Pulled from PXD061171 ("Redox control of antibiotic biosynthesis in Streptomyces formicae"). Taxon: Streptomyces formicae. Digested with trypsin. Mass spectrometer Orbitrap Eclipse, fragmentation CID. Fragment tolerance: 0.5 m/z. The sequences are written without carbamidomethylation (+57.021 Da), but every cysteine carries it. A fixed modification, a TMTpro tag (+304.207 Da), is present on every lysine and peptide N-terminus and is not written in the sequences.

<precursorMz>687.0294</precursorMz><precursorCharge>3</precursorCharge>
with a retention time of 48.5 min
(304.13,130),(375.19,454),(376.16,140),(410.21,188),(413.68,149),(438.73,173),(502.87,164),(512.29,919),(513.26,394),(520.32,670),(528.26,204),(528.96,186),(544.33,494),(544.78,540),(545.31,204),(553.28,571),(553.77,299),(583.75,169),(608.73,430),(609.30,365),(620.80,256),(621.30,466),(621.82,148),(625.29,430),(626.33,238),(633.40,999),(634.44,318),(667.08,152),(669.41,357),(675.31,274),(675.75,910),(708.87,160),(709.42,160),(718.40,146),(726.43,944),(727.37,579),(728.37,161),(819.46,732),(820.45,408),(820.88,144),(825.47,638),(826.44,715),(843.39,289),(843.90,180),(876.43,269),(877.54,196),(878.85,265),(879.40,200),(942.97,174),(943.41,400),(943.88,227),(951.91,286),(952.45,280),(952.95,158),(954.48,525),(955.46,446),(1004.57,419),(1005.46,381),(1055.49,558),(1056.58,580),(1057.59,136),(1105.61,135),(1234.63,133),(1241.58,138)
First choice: SQIGEGQTEVTLHAER
Confidence in the match: firm
PTMs: only the fixed ones
Calculated mass: 2058.0666 Da
Precursor error: -0.1 ppm
Bonds covered: 13 of 15
Source protein: PRC-barrel domain-containing protein (KY5_6535, A0A291QJC0)
Taxon: Streptomyces formicae
Neutral mass: 2058.066 Da
Stretches of unproven order: S1-Q2, G4-E5
Matched peaks: 633.40 b3, 726.43 y6, 512.29 y4, 819.46 b5, 520.32 b2, 825.47 y7, 727.37 y6 13C, 553.28 b8^2, 1055.49 y9, 954.48 y8, 544.33 b8-18^2, 621.30 y11^2, 375.19 y3, 625.29 y5, 1004.57 b7, 820.45 b5 13C, 943.41 b15^2, 513.26 y4 13C, 634.44 b3 13C, 843.39 b13^2, 876.43 b6, 878.85 b14^2, 528.26 y9^2, 708.87 b11-18^2, 376.16 y3 13C, 1105.61 b8, 1234.63 b9, 304.13 y2